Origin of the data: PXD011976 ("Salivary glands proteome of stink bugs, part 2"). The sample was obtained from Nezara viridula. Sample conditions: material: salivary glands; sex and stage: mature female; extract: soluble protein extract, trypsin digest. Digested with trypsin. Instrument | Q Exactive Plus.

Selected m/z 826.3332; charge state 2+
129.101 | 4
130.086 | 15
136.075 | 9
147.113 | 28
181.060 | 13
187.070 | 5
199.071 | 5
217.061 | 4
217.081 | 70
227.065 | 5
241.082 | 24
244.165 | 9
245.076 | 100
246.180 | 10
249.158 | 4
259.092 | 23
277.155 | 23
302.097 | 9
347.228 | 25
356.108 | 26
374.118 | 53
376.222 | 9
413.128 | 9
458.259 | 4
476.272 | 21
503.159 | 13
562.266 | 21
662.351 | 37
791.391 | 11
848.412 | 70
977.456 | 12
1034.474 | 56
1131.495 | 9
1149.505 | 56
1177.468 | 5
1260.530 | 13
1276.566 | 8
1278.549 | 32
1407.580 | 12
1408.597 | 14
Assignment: DEEEDGEGEWETVK, probability 99%
Error: -0.9 ppm
Explained intensity: 85%
Protein's organism: Nezara viridula
Observed mass: 1650.652 Da
Peak assignments: 245.076 is b2 | 217.081 is a2 | 848.412 is y7 | 1149.505 is y10 | 1034.474 is y9 | 374.118 is b3 | 662.351 is y5 | 1278.549 is y11 | 147.113 is y1 | 356.108 is b3-H2O | 347.228 is y3 | 241.082 is int. EE-H2O | 259.092 is int. EE | 476.272 is y4 | 130.086 is y1-NH3 | 503.159 is b4 | 1260.530 is y11-H2O | 977.456 is y8 | 1407.580 is y12 | 791.391 is y6 | 246.180 is y2 | 1131.495 is y10-H2O | 302.097 is int. EDG | 187.070 is int. GE | 227.065 is b2-H2O | 458.259 is y4-H2O | 129.101 is y1-H2O